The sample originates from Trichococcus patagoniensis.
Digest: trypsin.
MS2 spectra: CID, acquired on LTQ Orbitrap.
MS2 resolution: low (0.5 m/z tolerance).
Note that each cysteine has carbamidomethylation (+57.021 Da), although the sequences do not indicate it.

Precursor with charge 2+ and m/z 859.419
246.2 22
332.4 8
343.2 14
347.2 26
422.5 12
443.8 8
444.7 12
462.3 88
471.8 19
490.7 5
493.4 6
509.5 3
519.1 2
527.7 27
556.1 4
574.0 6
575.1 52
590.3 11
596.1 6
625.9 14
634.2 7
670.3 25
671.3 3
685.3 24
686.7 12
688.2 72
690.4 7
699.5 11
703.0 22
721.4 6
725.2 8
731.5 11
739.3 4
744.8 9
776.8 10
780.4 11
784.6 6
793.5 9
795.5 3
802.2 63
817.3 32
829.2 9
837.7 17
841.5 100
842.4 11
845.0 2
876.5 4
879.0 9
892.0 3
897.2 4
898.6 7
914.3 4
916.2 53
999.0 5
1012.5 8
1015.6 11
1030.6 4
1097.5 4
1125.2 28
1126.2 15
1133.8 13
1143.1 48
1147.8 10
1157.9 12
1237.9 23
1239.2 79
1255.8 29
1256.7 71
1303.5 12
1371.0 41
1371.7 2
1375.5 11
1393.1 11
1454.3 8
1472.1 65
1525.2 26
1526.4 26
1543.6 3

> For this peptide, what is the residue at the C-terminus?
Arginine (R)

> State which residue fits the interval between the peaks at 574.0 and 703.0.
The difference is 129.0, which corresponds to glutamate (E), residue mass 129.0.

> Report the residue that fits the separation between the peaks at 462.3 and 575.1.
The distance between the peaks is 112.8, which fits the residue mass of leucine or isoleucine (L/I), 113.1.

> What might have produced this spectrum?
DDITEEVNNLLDTAR - secure, 99%

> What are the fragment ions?
y2 = 246.2, y3 = 347.2, y4 = 462.3, y5 = 575.1, y6 = 688.2, y9 = 1015.6, b5 = 574.0, b6 = 703.0, b10 = 1143.1, b12 = 1371.7, b14 = 1543.6, y6-H2O = 670.3, b5-H2O = 556.1, b6-H2O = 685.3, b10-H2O = 1125.2, y7 or b7 = 802.2, y8 or b8 = 916.2, b10-H2O isotope = 1126.2